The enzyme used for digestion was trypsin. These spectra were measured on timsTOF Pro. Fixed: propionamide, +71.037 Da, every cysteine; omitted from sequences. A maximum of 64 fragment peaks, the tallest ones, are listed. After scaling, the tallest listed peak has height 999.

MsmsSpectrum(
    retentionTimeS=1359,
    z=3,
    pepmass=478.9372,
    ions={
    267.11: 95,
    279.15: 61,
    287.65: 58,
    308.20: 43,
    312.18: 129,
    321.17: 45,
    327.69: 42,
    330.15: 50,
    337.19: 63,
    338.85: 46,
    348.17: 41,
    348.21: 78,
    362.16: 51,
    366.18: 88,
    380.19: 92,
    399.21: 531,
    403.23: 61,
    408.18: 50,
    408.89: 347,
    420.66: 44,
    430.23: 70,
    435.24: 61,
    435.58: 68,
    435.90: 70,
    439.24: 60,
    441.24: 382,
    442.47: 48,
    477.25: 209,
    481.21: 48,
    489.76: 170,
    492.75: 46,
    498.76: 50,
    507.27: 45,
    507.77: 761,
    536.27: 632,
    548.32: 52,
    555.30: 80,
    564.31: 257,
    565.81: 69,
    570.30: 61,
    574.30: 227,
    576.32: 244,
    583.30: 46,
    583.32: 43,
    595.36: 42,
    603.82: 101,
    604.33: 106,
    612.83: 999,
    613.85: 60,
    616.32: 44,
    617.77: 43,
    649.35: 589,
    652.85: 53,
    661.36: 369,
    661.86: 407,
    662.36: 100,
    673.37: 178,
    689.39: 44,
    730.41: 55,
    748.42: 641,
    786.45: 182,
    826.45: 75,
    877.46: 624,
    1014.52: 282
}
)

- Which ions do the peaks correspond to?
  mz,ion
312.18,y2
399.21,y3
536.27,y4
649.35,y5
748.42,y6
877.46,y7
439.24,y7++
1014.52,y8
507.77,y8++
564.31,y9++
612.83,y10++
408.89,y10+++
661.36,y11++
441.24,y11+++
786.45,b7
730.41,y6-H2O
430.23,y7-H2O++
498.76,y8-H2O++
555.30,y9-H2O++
603.82,y10-H2O++
604.33,y10-NH3++
652.85,y11-NH3++
267.11,internal HE
380.19,internal IHE
477.25,internal PIHE
574.30,internal PPIHE
576.32,internal PIHEV
661.86,y11++ M+1

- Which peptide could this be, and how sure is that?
  LPPIHEVIHSHR (confidence 0.99)